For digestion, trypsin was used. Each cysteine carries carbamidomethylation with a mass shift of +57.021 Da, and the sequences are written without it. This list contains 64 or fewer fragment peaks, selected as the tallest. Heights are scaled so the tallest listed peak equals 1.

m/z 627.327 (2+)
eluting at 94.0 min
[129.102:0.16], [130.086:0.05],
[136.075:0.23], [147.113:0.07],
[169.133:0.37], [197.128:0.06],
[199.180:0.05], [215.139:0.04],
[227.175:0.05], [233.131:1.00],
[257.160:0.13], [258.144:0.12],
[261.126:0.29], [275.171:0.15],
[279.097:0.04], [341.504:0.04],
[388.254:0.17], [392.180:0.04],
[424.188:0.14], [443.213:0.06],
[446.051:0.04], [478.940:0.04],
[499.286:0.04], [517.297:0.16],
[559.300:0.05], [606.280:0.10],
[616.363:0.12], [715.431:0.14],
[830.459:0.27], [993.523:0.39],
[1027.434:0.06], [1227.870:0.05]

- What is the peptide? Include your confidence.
  1. M[+15.9949]LYDVVEIQK | 99%

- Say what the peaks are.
  129.102,y1-H2O
130.086,y1-NH3
136.075,imm(Y)
147.113,y1
197.128,b2-CH4SO
233.131,a2
257.160,y2-H2O
258.144,y2-NH3
261.126,b2
275.171,y2
279.097,YD internal
388.254,y3
392.180,LYD internal
424.188,b3
443.213,DVVE internal
499.286,y4-H2O
517.297,y4
616.363,y5
715.431,y6
830.459,y7
993.523,y8

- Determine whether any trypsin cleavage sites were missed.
  Missed cleavages: none.